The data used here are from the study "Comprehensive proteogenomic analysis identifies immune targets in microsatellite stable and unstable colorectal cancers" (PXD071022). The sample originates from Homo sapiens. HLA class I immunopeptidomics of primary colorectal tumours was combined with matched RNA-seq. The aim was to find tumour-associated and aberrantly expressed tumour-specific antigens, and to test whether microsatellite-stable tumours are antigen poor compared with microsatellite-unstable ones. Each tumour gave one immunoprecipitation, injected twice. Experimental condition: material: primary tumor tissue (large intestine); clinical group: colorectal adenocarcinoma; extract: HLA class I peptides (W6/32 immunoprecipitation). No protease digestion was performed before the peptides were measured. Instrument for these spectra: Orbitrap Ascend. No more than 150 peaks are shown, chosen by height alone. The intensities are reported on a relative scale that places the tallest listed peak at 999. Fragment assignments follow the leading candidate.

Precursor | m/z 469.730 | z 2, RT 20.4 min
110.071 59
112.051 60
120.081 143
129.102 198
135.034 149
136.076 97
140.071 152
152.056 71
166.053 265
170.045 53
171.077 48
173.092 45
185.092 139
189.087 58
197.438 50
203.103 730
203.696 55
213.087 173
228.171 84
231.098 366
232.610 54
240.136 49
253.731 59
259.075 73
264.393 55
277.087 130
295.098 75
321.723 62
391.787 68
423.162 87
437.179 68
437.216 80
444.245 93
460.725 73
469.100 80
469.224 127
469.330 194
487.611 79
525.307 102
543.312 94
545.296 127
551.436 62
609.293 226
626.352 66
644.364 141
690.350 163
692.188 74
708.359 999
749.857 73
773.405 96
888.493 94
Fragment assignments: y1 = 166.053; a2 = 203.103; b2-H2O = 213.087; internal VK = 228.171; b2 = 231.098; y2-H2O = 277.087; y2 = 295.098; internal EVKS = 444.245; precursor-H2O^2 = 460.725; b5 = 545.296; y5 = 609.293; b6-H2O = 626.352; b6 = 644.364; y6-H2O = 690.350; y6 = 708.359; b7 = 773.405
Plausible peptides: {"TEVKSVEM(+15.99)": "firm"}
Mods: oxidation on M8
Molecular formula: C38H67N9O16S
Calculated monoisotopic mass: 937.4426 Da
Intensity explained: 56%
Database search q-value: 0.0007
Neutral mass: 937.445 Da